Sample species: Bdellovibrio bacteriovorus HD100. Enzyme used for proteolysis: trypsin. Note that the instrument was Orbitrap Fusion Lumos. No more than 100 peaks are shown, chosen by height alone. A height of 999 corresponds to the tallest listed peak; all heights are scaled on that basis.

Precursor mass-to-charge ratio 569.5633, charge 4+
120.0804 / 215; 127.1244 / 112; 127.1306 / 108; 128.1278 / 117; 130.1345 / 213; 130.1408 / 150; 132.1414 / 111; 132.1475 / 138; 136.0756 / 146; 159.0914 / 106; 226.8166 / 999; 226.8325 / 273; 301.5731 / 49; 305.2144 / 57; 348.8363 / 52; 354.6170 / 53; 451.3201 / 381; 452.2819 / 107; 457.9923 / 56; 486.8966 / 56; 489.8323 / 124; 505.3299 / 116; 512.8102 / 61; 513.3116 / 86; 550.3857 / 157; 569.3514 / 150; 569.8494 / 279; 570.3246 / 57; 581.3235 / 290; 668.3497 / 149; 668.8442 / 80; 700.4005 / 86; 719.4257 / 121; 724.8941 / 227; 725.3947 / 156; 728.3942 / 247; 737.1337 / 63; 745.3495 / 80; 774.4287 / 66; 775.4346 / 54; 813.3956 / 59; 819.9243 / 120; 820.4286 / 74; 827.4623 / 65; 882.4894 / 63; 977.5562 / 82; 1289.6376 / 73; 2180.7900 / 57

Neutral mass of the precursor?
Subtract 1.00728 from the m/z and multiply the result by 4: 2274.224 Da.

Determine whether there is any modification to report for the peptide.
Yes. Present: a TMTpro tag on the N-terminus and a TMTpro tag on K13.

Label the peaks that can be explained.
451.3201: y1 +K[TMTpro]; 668.3497: y8 2+; 724.8941: y9 2+ +L; 774.4287: y10 2+ +V; 452.2819: b1 +[TMTpro]-F; 581.3235: b2 +E; 728.3942: b3 +F; 827.4623: b4 +V; 819.9243: b11 2+; 700.4005: a3; 120.0804: imm(F); 159.0914: imm(W); 305.2144: intact tag; 127.1244: reporter ion; 127.1306: reporter ion; 128.1278: reporter ion; 130.1345: reporter ion; 130.1408: reporter ion; 132.1414: reporter ion; 132.1475: reporter ion; 725.3947: y9 2+ iso1; 820.4286: b11 2+ iso1

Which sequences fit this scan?
[TMTpro]-FEFVLSRPQDDWK[TMTpro] - firm